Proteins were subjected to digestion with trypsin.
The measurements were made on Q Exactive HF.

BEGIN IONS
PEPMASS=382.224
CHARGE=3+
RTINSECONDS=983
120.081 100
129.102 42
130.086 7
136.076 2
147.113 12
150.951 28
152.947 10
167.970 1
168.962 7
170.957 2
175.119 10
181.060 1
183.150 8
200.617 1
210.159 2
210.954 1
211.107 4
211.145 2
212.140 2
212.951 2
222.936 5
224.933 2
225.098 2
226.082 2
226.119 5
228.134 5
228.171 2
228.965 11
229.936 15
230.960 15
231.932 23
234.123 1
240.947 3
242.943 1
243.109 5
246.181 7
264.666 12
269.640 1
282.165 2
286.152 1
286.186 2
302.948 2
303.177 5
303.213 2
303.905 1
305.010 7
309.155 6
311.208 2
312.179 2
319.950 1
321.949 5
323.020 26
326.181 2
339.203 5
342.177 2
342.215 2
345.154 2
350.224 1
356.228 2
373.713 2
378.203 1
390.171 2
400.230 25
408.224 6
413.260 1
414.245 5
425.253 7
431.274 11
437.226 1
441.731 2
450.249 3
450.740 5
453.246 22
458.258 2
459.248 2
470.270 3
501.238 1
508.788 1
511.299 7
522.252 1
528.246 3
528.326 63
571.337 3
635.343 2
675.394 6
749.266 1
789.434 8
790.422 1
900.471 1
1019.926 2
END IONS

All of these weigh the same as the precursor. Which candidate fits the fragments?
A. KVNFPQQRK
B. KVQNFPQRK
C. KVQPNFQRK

Option B. Matched b and y ions stand at 7 for A, 12 for B and 8 for C.

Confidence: 0.99
Assignments:
- imm F, 120.081
- y4, 528.326
- y1-H2O, 129.102
- b4-NH3, 453.246
- y4++, 264.666
- y1, 147.113
- y3, 431.274
- y6, 789.434
- y1-NH3, 130.086
- y4-NH3, 511.299
- y5, 675.394
- y7-NH3++, 450.740
- internal QN, 243.109
- internal PQ, 226.119
- y3-NH3, 414.245
- b3-NH3, 339.203
- internal VQ, 228.134
- b4, 470.270
- y2, 303.213
- b3, 356.228
- b2-H2O, 210.159
- b2, 228.171
- y7++, 459.248
- internal VQN, 342.177
- y2-NH3, 286.186
- b2-NH3, 211.145
- y7-NH3, 900.471
- y8++, 508.788
- y3-H2O, 413.260